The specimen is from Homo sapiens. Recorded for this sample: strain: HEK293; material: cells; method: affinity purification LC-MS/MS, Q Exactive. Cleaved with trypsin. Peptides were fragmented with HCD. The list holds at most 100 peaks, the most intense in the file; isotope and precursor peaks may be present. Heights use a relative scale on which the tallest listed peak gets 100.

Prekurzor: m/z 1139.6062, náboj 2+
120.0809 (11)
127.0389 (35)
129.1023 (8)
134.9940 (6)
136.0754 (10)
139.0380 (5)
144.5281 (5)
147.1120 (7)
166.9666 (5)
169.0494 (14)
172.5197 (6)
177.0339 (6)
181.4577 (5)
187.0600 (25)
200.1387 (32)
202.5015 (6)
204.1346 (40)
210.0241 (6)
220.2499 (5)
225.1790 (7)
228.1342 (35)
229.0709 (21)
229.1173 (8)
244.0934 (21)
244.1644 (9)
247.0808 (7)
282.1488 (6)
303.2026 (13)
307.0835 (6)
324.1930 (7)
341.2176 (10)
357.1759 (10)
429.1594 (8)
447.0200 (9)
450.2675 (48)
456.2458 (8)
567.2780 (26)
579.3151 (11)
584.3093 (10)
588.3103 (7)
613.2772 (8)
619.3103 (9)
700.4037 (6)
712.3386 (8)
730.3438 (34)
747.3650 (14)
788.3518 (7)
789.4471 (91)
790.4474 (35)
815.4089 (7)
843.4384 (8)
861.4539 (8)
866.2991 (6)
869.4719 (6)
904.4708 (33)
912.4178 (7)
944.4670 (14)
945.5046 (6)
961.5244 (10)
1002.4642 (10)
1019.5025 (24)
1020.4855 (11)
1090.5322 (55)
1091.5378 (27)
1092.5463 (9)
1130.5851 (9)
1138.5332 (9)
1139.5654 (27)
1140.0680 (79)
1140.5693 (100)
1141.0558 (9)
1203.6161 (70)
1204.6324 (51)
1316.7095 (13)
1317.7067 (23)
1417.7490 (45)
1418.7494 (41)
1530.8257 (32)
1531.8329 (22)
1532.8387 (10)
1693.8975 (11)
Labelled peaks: 147.1120 (y1) | 204.1346 (y2) | 303.2026 (y3) | 450.2675 (y4) | 579.3151 (y5) | 789.4471 (y7) | 904.4708 (y8) | 1019.5025 (y9) | 1090.5322 (y10) | 1203.6161 (y11) | 1316.7095 (y12) | 1417.7490 (y13) | 1530.8257 (y14) | 1693.8975 (y15) | 228.1342 (b2) | 341.2176 (b3) | 456.2458 (b4) | 584.3093 (b5) | 747.3650 (b6) | 129.1023 (y1-H2O) | 1002.4642 (y9-NH3) | 324.1930 (b3-NH3) | 567.2780 (b5-NH3) | 730.3438 (b6-NH3) | 843.4384 (b7-NH3) | 944.4670 (b8-NH3) | 200.1387 (a2) | 1130.5851 (parent-NH3++) | 229.1173 (internal LD) | 244.0934 (internal DQ) | 357.1759 (internal LDQ) | 120.0809 (F immonium) | 136.0754 (Y immonium) | 790.4474 (y7 M+1) | 1091.5378 (y10 M+1) | 1092.5463 (y10 M+2) | 1317.7067 (y12 M+1) | 1418.7494 (y13 M+1) | 1531.8329 (y14 M+1) | 1532.8387 (y14 M+2)
Candidate peptides:
1) QVLDQYLTLLADDPLEFVGK with an M+1 precursor - highly likely
Mods: none | Formula: C105H165N23O33 | Calculated monoisotopic mass: 2276.1940 Da | Intensity explained: 62% | Bond coverage: 17 of 19 | Protein's organism: Homo sapiens | Order taken from the database: Q1-V2, P14-L15